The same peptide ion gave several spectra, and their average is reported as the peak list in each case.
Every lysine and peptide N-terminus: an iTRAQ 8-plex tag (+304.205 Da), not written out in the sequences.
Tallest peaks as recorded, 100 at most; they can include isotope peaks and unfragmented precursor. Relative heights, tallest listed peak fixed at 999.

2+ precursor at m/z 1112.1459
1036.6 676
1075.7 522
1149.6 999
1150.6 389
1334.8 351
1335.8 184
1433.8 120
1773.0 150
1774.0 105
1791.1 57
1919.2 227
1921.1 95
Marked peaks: y10 at 1334.8, y11 at 1433.8, b6 at 1036.6, b7 at 1149.6, b14 at 1773.0, b7 13C at 1150.6, y10 13C at 1335.8, b14 13C at 1774.0
First choice: EENLVFLPGDALGLK
Match confidence: 90%
Modified residues: only the fixed ones | Calculated monoisotopic mass: 2222.2772 Da | Intensity explained: 77% | Bonds covered: 5 of 14 | Source protein: S-alkyl-thiohydroximate lyase SUR1 (SUR1, Q9SIV0) | Taxon: Arabidopsis thaliana | Order taken from the database: E1-L4, P8-L14

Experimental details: Sampled organism(s): Arabidopsis thaliana. Fragmentation | CID. Fragment masses are of low resolution, good to about 0.5 m/z.